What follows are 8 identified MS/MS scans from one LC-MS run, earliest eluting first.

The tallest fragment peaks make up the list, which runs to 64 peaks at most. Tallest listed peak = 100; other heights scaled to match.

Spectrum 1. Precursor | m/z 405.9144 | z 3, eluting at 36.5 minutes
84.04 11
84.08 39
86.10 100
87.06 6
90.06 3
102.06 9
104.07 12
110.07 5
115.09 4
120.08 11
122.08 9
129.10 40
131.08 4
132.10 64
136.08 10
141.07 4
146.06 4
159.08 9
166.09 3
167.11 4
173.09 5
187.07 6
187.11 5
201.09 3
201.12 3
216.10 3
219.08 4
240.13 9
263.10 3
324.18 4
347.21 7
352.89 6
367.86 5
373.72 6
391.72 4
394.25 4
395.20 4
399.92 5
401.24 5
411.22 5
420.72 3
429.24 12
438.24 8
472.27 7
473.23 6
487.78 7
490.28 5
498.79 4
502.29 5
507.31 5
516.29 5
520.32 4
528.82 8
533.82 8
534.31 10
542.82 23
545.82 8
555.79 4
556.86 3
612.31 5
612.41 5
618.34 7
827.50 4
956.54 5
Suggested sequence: KEKLLKGESAL (90%)
Monoisotopic mass: 1214.7234 Da
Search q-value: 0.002
Peak annotations: immonium E-H2O (84.04); immonium K-NH3 (84.08); immonium L/I (86.10); immonium E (102.06); y1 (132.10); b2-H2O (240.13); b9-NH3²⁺ (498.79); b9²⁺ (507.31); b10-H2O²⁺ (533.82); b10-NH3²⁺ (534.31); b10²⁺ (542.82); b5 (612.41)

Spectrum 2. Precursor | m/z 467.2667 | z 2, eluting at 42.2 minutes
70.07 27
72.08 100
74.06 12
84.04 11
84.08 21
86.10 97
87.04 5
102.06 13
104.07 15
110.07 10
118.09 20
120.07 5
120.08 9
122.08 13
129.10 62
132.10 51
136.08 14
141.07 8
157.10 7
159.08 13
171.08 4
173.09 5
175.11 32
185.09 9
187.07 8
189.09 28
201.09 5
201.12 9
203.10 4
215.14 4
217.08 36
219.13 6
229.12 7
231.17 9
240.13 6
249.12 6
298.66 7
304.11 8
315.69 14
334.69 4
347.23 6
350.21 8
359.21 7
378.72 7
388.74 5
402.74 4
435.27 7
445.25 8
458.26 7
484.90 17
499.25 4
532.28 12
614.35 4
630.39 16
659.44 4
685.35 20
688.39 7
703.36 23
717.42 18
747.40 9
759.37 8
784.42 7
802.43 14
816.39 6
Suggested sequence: KEVSTGTVL (90%)
Monoisotopic mass: 932.5179 Da
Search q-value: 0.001
Peak annotations: immonium V (72.08); immonium T (74.06); immonium E-H2O (84.04); immonium K-NH3 (84.08); immonium L/I (86.10); immonium E (102.06); y1 (132.10); y2 (231.17); b2-H2O (240.13); precursor-H2O²⁺ (458.26); b7-H2O (685.35); b7 (703.36); b8-H2O (784.42); b8 (802.43)

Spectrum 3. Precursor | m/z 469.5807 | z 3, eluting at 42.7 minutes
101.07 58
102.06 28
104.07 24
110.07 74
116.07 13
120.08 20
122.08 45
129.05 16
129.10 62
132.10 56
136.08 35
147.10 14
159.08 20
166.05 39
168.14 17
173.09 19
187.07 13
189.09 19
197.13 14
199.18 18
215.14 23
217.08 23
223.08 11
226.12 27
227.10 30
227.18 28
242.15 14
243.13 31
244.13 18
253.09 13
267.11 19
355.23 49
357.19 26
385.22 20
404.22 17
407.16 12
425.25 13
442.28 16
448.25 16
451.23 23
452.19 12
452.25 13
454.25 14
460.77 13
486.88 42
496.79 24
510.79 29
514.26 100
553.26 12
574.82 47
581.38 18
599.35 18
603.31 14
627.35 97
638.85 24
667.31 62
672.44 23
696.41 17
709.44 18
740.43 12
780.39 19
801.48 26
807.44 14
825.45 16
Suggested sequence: REVEILNKTTGM(ox) (99%)
Monoisotopic mass: 1405.7235 Da
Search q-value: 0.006
Peak annotations: immonium E (102.06); y2-CH4SO (159.08); y1 (166.05); y2 (223.08); b3 (385.22); y4-H2O (407.16); precursor-CH4SO³⁺ (448.25); b4 (514.26); y5 (553.26); a5 (599.35); y6-CH4SO (603.31); b5 (627.35); y6 (667.31); b6 (740.43); y7 (780.39)

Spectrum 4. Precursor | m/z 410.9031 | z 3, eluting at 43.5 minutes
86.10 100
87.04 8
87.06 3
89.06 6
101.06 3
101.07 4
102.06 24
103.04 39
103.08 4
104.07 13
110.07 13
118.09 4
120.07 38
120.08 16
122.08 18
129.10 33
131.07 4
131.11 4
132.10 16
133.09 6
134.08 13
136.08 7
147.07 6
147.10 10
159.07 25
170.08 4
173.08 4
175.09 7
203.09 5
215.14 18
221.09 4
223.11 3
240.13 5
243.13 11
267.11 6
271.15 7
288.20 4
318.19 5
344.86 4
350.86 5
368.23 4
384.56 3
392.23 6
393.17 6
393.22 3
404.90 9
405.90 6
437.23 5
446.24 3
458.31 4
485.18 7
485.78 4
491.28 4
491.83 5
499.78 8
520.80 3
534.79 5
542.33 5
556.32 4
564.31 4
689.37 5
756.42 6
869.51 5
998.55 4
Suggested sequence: LEKKIEQELT (90%)
Monoisotopic mass: 1229.6867 Da
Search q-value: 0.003
Peak annotations: immonium L/I (86.10); immonium Q (101.07); y1-H2O (102.06); y1 (120.07); a2 (215.14); b2 (243.13); precursor-H2O³⁺ (404.90); y8-H2O²⁺ (485.78); b8²⁺ (499.78); b9²⁺ (556.32); b7 (869.51); b8 (998.55)

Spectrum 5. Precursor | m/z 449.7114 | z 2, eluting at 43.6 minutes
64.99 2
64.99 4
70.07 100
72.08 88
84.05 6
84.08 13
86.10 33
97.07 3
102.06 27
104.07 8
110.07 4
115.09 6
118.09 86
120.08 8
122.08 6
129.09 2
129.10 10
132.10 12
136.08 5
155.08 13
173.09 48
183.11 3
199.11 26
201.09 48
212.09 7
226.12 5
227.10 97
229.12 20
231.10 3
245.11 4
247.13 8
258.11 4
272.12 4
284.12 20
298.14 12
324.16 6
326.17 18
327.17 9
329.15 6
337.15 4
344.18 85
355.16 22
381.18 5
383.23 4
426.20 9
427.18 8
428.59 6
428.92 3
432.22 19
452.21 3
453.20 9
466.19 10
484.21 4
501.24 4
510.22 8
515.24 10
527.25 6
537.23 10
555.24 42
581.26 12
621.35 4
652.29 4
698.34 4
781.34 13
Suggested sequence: PQEEAPEV (85%)
Monoisotopic mass: 897.4080 Da
Peak annotations: immonium P (70.07); immonium V (72.08); immonium E-H2O (84.05); immonium E (102.06); y1 (118.09); int(EA-CO) (173.09); int(PE-CO) (199.11); int(EA) (201.09); b2 (226.12); int(PE) (227.10); y2-H2O (229.12); y2 (247.13); int(QE) (258.11); int(EAP) (298.14); y3-H2O (326.17); a3 (327.17); b3-H2O (337.15); y3 (344.18); b3 (355.16); b4-H2O (466.19); b4 (484.21); a5 (527.25); b5-H2O (537.23); b5 (555.24); b6 (652.29); b7 (781.34)

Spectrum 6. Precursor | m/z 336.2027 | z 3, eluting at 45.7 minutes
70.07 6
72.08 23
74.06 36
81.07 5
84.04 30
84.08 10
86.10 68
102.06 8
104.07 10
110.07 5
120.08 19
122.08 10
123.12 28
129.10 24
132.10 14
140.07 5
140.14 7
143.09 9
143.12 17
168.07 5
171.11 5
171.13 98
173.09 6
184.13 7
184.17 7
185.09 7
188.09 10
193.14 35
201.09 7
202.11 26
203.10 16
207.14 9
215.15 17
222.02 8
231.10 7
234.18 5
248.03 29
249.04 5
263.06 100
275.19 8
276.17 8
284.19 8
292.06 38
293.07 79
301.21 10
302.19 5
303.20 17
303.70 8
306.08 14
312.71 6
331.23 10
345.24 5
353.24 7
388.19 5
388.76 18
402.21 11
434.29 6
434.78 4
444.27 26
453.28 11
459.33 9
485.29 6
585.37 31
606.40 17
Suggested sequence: TEAVFKKAL (99%)
Monoisotopic mass: 1005.5859 Da
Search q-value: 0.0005
Peak annotations: immonium V (72.08); a1 (74.06); immonium E-H2O (84.04); immonium K-NH3 (84.08); immonium L/I (86.10); immonium E (102.06); immonium F (120.08); y1 (132.10); a2 (203.10); b2 (231.10); y5²⁺ (303.70); y3 (331.23); y6²⁺ (353.24); y7²⁺ (388.76); y8-H2O²⁺ (444.27); y8²⁺ (453.28); y4 (459.33); y5 (606.40)

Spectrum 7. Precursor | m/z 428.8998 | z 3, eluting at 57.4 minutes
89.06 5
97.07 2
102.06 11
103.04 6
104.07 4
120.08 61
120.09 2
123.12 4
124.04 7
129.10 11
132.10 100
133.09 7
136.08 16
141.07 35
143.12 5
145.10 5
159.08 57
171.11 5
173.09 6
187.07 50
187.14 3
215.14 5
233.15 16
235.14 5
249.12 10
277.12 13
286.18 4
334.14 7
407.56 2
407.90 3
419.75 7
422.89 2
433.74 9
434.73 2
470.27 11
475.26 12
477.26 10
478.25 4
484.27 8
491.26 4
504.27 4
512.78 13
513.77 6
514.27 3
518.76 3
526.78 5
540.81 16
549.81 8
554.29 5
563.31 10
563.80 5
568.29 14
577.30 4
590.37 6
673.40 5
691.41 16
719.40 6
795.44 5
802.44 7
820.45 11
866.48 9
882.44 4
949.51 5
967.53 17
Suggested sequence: GEFEKKYVATL (99%)
Monoisotopic mass: 1283.6762 Da
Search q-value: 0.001
Peak annotations: immonium E (102.06); immonium F (120.08); y1 (132.10); immonium Y (136.08); int(VA-CO) (143.12); int(AT-CO) (145.10); a2 (159.08); int(VA) (171.11); int(AT) (173.09); b2 (187.07); y2-H2O (215.14); y2 (233.15); int(EF-CO) (249.12); int(EF) (277.12); y3-H2O (286.18); b3 (334.14); precursor-H2O³⁺ (422.89); b8²⁺ (491.26); b9²⁺ (526.78); y9-H2O²⁺ (540.81); y9²⁺ (549.81); b10-H2O²⁺ (568.29); b10²⁺ (577.30); b7 (882.44)

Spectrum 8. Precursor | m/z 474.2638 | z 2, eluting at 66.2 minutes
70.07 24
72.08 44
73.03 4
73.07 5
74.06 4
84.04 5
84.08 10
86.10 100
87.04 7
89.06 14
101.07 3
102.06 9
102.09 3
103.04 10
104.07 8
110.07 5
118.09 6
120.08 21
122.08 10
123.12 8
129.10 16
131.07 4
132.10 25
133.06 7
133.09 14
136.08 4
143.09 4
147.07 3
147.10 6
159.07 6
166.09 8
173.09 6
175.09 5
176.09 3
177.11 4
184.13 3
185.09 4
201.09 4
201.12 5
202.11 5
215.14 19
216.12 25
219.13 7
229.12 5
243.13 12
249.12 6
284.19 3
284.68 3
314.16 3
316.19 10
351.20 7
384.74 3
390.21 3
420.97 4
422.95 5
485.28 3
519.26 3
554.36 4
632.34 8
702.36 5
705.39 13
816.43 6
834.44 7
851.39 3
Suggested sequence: LEKNFPSL (99%)
Monoisotopic mass: 946.5124 Da
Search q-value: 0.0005
Peak annotations: immonium P (70.07); immonium E-H2O (84.04); immonium K-NH3 (84.08); immonium L/I (86.10); immonium E (102.06); immonium F (120.08); y1 (132.10); int(PS) (185.09); y2-H2O (201.12); a2 (215.14); y2 (219.13); b2 (243.13); y3 (316.19); int(KNF) (390.21); b4 (485.28); int(EKNF) (519.26); b5 (632.34); y6 (705.39); b7 (816.43); y7 (834.44)

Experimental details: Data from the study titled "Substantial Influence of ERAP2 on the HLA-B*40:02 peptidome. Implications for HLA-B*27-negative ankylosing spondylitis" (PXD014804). The specimen is from Homo sapiens. Sample details: strain: HMy2.C1R transfected with HLA-B*40:02; material: B lymphoblastoid cells; extract: HLA class I-bound peptides (W6/32 immunoaffinity, acid elution). The peptides were measured without protease digestion. Spectra from Q Exactive, fragmentation method HCD.